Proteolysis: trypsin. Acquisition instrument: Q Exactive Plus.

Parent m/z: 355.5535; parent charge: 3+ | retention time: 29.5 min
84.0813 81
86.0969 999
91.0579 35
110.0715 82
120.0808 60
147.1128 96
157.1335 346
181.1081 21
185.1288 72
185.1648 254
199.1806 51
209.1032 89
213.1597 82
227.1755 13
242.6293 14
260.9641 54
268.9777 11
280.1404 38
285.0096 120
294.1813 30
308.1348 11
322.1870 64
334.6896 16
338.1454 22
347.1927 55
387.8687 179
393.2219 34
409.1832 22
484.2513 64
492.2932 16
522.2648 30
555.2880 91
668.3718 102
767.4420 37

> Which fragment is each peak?
84.0813	imm. K-NH3
86.0969	imm. L/I
110.0715	imm. H
147.1128	y1
157.1335	a2
181.1081	int AH-CO
185.1288	b2
185.1648	int IV-CO
199.1806	int LI-CO
209.1032	int AH
213.1597	int IV
227.1755	int LI
242.6293	y4++
280.1404	int AHA
294.1813	y8+++
322.1870	int LAH
334.6896	y6++
338.1454	int HAE
347.1927	y3
393.2219	int LAHA
409.1832	int AHAE
484.2513	y4
555.2880	y5
668.3718	y6
767.4420	y7

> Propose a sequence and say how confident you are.
ALIVLAHAEK (99%)